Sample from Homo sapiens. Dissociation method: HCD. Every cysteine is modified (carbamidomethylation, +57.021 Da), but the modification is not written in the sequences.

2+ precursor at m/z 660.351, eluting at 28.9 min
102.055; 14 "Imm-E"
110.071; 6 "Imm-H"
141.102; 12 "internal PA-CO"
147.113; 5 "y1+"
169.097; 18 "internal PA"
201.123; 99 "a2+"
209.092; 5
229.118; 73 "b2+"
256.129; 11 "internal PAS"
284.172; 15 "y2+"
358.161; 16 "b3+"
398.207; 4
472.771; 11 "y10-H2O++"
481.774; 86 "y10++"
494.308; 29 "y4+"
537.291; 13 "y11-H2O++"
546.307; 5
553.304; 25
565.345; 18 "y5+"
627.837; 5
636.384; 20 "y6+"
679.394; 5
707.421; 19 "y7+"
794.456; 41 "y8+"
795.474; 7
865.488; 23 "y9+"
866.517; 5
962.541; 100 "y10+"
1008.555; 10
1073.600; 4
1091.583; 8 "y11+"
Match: DLEPASAAAPLHK [very strong]
Mods: none | Theoretical neutral mass: 1318.6881 Da | Bond coverage: 10 of 12 | From protein: Tensin-1 (TNS1, Q9HBL0) | Protein positions: 843-855 | Protein's organism: Homo sapiens | Observed mass: 1318.687 Da | Stretches of unproven order: D1-L2, P10-L11